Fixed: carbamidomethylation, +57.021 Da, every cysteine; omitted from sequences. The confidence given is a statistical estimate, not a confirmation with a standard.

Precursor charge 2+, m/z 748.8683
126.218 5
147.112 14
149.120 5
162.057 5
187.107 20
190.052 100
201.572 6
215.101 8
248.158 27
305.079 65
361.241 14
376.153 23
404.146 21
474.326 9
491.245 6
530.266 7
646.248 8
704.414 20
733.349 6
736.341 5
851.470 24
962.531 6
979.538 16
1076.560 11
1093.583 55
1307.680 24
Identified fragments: 147.11 y1 +K, 248.16 y2 +T, 361.24 y3 +I, 474.33 y4 +L, 704.41 y6 +TE, 979.54 y8 +QF, 1093.58 y9 +N, 1307.68 y11 +DV, 190.05 b1 +(+42.01)-M(+15.99), 305.08 b2 +D, 404.15 b3 +V, 646.25 b5 +NQ, 1076.56 y9-NH3, 162.06 a1, 376.15 a3, 187.11 DV-CO internal, 215.10 DV internal, 491.25 FTEL internal
Best candidate: (+42.01)-M(+15.99)DVNQFTELITK (prob. 0.99)
Modifications: acetylation on the N-terminus and oxidation on M1
Theoretical neutral mass: 1495.7228 Da
Error: -0.5 ppm
Share of listed intensity explained: 88%
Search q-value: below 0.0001
From protein: Importin N-terminal domain-containing protein (imb-3, Q9N5V3)
Taxon: Caenorhabditis elegans
Measured neutral mass: 1495.722 Da
Order not shown by the fragments: T7-E8

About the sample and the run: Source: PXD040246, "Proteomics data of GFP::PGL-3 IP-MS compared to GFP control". The specimen is from Caenorhabditis elegans. Conditions of this sample: material: embryos; treatment: heat stress (26 °C); extract: GFP-Trap immunoprecipitation. The proteins underwent trypsin digestion. The instrument was Orbitrap Exploris 480, and the fragmentation method was HCD.